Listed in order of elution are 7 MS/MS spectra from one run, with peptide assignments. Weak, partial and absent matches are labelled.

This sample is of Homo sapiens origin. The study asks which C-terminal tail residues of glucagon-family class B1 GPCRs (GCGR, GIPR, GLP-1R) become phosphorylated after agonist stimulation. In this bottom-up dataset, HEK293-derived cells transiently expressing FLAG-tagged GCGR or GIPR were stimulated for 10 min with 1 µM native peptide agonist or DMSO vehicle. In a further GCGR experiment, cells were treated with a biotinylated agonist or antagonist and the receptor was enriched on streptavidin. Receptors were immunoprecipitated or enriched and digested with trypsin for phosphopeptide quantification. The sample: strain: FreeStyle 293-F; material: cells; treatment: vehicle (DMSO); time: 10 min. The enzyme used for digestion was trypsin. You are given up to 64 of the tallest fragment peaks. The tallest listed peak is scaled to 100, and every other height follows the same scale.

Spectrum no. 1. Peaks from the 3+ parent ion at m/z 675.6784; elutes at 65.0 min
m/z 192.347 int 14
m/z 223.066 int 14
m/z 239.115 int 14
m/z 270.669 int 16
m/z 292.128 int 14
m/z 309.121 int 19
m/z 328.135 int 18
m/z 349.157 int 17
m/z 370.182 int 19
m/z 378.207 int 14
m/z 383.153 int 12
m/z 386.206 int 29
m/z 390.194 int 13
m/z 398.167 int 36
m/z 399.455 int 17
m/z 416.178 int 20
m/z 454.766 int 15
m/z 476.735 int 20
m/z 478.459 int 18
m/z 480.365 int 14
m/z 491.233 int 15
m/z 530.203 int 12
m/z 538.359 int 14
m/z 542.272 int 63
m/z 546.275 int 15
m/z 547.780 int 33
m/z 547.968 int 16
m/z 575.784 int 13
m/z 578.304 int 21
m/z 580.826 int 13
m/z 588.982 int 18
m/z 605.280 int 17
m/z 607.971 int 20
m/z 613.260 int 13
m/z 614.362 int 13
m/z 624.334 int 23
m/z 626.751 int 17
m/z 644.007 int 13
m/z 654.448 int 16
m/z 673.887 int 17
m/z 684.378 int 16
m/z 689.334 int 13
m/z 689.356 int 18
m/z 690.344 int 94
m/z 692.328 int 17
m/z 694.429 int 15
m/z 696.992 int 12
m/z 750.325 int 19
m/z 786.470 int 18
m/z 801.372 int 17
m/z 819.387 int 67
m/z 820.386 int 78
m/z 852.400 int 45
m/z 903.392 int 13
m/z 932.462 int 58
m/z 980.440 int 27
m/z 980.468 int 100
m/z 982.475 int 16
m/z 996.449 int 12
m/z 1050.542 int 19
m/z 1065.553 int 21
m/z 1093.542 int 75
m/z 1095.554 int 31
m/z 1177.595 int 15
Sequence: (cam)-SFHIFYQLIEGASAEQK, 55%; or SFH(cam)IFYQLIEGASAEQK, 10%; or anything else, 35%
Peak identities for the leading candidate: 292.128 = b2 | 386.206 = y3-18 | 416.178 = int. SAEQ | 542.272 = b4 | 578.304 = y11-18(2+) | 689.334 = b5 | 690.344 = y7 | 801.372 = y8-18 | 819.387 = y8 | 852.400 = b6 | 932.462 = y9 | 980.468 = b7 | 1065.553 = a8 | 1093.542 = b8

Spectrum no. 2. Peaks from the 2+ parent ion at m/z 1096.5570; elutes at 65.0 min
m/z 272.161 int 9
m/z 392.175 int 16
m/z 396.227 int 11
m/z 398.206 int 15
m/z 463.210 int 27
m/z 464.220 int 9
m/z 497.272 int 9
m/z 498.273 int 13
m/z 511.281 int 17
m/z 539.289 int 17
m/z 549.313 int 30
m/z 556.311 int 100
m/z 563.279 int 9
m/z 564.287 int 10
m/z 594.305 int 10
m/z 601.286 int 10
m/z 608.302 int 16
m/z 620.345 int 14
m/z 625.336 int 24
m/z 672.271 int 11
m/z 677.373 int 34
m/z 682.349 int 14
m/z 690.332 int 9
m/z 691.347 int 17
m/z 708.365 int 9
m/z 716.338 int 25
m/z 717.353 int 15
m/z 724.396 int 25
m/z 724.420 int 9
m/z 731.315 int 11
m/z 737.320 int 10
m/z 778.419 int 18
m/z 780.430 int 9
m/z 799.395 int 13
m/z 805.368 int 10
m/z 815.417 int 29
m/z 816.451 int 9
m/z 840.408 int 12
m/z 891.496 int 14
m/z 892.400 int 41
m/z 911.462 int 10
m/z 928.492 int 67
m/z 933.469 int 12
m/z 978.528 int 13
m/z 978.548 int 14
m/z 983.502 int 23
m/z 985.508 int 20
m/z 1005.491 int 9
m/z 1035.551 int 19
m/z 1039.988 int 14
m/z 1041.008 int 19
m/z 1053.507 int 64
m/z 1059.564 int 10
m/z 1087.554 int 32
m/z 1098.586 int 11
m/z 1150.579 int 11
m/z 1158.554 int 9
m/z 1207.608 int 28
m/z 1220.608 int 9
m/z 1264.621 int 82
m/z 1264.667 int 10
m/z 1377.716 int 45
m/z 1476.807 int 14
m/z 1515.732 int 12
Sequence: (cam)-GITNLC(cam)VIGGDGSLTGANIFR, 45%; or (cam)-GITNLC(cam)VIGGDGSLTGANLFR, 20%; or anything else, 35%
Peak identities for the leading candidate: 272.161 = int. LTG | 539.289 = b5-17 | 549.313 = y4 | 556.311 = b5 | 620.345 = y5 | 677.373 = y6 | 716.338 = b6 | 778.419 = y7 | 815.417 = b7 | 891.496 = y8 | 911.462 = b8-17 | 928.492 = b8 | 978.528 = y9 | 985.508 = b9 | 1035.551 = y10 | 1087.554 = parent-18(2+) | 1150.579 = y11 | 1207.608 = y12 | 1264.621 = y13 | 1377.716 = y14 | 1476.807 = y15 | 1515.732 = b15

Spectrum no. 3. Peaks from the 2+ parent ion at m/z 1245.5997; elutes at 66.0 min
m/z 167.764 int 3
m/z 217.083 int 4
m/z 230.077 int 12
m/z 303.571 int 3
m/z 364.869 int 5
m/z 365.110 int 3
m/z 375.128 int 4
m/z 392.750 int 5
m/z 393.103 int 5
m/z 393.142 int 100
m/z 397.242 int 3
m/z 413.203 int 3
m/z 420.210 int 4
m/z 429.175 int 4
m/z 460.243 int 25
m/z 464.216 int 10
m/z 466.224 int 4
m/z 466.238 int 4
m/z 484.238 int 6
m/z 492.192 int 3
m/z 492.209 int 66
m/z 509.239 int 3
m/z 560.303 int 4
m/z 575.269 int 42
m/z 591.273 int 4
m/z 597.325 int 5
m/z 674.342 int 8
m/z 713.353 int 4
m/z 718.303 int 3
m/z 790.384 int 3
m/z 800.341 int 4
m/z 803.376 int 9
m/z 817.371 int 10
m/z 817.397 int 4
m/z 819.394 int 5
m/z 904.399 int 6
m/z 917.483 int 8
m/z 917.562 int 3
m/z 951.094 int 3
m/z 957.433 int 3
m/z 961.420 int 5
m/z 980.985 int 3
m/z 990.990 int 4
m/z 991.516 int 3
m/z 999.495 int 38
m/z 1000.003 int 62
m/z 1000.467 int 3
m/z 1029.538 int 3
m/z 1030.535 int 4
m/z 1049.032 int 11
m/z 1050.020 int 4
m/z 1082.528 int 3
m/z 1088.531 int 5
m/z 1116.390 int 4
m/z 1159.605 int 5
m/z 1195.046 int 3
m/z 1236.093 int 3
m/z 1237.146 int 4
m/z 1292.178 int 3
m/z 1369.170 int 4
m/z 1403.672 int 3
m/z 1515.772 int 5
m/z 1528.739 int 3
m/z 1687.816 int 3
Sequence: DNYVPEVSALDQEIIEVDPDTK with an M+1 precursor, 70%; or DNYVPEVSALDQ(deam)EIIEVDPDTK, 15%; or anything else, 15%
Peak identities for the leading candidate: 217.083 = int. DT | 230.077 = b2 | 375.128 = b3-18 | 393.142 = b3 | 413.203 = int. PEVS | 460.243 = y4 | 464.216 = a4 | 484.238 = int. PEVSA | 492.209 = b4 | 575.269 = y5 | 597.325 = int. PEVSAL | 674.342 = y6 | 718.303 = b6 | 800.341 = b7-17 | 803.376 = y7 | 817.371 = b7 | 904.399 = b8 | 957.433 = b9-18 | 990.990 = y18-17(2+) | 999.495 = y18(2+) | 1000.003 = y18(2+) iso1 | 1029.538 = y9 | 1030.535 = y9 iso1 | 1049.032 = y19(2+) | 1088.531 = b10 | 1236.093 = parent-18(2+)

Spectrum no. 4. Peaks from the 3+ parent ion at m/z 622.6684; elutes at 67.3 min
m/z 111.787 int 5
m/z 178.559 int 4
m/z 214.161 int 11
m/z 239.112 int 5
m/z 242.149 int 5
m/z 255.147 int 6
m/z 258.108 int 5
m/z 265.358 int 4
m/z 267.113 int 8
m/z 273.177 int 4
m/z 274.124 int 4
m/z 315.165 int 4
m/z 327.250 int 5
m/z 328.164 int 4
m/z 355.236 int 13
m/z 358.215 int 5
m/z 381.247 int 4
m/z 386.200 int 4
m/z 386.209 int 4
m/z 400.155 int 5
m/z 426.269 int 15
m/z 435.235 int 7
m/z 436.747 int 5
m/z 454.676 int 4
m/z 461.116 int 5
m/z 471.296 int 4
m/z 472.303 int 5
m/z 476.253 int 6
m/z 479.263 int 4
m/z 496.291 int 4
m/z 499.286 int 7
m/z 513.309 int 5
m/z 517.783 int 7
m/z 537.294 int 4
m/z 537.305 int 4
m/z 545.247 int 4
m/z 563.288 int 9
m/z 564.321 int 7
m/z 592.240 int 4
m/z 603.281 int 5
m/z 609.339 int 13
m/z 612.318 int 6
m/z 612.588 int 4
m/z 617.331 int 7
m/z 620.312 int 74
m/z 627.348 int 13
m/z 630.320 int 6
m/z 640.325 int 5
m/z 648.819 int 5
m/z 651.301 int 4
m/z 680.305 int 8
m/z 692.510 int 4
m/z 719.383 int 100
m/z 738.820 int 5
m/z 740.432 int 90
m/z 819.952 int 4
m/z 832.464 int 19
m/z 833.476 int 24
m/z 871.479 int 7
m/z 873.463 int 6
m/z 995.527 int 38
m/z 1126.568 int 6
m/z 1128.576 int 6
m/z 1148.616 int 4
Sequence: (cam)-AIIASNIMYIVGQYPR, 75%; or anything else, 25%
Peak identities: 242.149 = b2 | 255.147 = y2-17 | 315.165 = int. SNI | 355.236 = b3 | 386.200 = int. IASN | 426.269 = b4 | 435.235 = y3 | 513.309 = b5 | 563.288 = y4 | 603.281 = y5-17 | 609.339 = b6-18 | 620.312 = y5 | 627.348 = b6 | 719.383 = y6 | 740.432 = b7 | 832.464 = y7 | 871.479 = b8 | 995.527 = y8 | 1126.568 = y9

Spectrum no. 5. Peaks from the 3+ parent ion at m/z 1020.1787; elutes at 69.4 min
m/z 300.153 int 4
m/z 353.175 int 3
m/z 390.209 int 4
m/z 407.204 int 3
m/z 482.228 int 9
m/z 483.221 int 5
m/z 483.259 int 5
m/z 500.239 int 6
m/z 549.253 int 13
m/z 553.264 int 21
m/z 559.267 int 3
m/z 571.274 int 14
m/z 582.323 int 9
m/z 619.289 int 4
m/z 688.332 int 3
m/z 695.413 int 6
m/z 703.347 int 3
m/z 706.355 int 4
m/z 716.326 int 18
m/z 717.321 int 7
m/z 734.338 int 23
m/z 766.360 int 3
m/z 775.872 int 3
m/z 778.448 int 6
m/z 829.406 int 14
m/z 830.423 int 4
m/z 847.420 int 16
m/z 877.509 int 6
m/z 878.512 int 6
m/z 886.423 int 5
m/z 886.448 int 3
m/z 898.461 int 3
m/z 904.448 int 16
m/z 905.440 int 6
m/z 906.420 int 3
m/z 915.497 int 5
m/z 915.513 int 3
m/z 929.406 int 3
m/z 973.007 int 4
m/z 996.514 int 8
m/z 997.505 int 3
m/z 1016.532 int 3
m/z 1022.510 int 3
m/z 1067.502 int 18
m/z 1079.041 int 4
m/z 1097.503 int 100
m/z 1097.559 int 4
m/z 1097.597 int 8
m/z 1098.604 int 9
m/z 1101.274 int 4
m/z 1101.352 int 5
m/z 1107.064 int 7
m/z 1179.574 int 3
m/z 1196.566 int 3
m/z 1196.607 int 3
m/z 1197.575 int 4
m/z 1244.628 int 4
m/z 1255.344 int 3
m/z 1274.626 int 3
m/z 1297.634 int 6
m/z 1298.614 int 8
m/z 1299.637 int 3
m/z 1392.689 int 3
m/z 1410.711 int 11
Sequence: (cam)-EIAEAYLGYPVTNAVITVPAYFNDSQR, 75%; or anything else, 25%
Peak identities: 300.153 = b2 | 353.175 = b3-18 | 390.209 = y3 | 482.228 = b4-18 | 483.259 = int. PVTNA | 500.239 = b4 | 549.253 = y9(2+) | 553.264 = b5-18 | 571.274 = b5 | 582.323 = int. PVTNAV | 619.289 = y5 | 716.326 = b6-18 | 734.338 = b6 | 766.360 = y6 | 829.406 = b7-18 | 847.420 = b7 | 886.423 = b8-18 | 898.461 = y16(2+) | 904.448 = b8 | 929.406 = y7 | 996.514 = y18(2+) | 1067.502 = b9 | 1097.503 = y9 | 1097.559 = y20-18(2+) | 1196.566 = y10 | 1197.575 = y10 iso1 | 1244.628 = y22(2+) | 1297.634 = y11 | 1392.689 = y12-18 | 1410.711 = y12

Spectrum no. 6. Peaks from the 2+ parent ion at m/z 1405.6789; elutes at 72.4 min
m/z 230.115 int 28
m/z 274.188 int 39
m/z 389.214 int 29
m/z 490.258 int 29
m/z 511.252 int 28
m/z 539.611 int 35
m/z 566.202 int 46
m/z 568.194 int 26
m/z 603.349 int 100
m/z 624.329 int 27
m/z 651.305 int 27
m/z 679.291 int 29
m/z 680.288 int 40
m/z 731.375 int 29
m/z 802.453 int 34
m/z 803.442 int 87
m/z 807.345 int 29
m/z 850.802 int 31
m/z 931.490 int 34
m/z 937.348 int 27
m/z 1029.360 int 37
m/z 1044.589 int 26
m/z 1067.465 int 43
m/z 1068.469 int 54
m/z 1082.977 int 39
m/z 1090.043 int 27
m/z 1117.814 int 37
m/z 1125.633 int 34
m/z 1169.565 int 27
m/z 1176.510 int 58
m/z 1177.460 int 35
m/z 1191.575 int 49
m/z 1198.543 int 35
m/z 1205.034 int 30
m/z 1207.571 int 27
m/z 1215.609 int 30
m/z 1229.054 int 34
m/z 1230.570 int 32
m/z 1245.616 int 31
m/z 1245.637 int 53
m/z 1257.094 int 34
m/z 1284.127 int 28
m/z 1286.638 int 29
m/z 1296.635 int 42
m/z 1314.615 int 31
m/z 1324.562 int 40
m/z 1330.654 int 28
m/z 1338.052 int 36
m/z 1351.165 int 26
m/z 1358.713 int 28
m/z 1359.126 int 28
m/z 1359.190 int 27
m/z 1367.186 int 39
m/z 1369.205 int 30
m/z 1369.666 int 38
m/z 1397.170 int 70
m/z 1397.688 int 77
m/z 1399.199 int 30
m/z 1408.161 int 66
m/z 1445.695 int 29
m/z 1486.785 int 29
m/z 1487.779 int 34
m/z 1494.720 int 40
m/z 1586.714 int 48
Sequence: (cam)-YC(cam)GQLQM(ox)IQEQISNLEAQITDVR, 70%; or anything else, 30%
Peak identities: 274.188 = y2 | 389.214 = y3 | 490.258 = y4 | 566.202 = b4 | 603.349 = y5 | 679.291 = b5 | 802.453 = y7 | 807.345 = b6 | 931.490 = y8 | 937.348 = b7-17 | 1044.589 = y9 | 1067.465 = b8 | 1068.469 = b8 iso1 | 1215.609 = y21(2+) | 1245.637 = y11 | 1286.638 = y22-18(2+) | 1324.562 = b10 | 1358.713 = y12 | 1397.170 = parent-17(2+) | 1486.785 = y13 | 1487.779 = y13 iso1

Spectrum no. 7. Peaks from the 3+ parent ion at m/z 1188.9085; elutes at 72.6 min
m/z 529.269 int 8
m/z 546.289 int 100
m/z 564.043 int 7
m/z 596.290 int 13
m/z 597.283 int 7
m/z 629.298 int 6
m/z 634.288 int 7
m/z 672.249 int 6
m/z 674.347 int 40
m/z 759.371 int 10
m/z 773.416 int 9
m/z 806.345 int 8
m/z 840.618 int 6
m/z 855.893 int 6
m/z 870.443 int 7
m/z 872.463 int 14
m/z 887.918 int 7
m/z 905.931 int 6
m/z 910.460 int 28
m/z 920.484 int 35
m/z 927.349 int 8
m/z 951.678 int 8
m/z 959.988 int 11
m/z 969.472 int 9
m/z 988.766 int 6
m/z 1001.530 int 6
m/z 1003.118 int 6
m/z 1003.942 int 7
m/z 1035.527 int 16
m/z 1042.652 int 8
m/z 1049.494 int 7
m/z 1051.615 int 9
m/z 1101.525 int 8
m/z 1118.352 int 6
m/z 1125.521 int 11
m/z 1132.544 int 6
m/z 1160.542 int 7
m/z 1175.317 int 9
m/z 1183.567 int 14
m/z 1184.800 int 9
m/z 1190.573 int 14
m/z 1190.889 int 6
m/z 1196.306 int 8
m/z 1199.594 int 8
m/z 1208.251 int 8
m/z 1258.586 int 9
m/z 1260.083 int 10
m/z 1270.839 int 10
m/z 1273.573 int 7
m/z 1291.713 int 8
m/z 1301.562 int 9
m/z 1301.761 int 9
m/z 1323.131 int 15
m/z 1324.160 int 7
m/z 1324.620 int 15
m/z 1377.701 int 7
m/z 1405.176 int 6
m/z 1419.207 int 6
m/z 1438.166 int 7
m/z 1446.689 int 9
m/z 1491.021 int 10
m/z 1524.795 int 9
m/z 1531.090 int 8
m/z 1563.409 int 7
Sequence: (cam)-FPFFNPIQTQVFNTVYNSDDNVFVGAPTGSGK, 35%; or anything else, 65%
Peak identities: 546.289 = y6 | 596.290 = b4 | 674.347 = y8 | 773.416 = y9 | 855.893 = y17-17(2+) | 1132.544 = b9-17 | 1323.131 = y25(2+)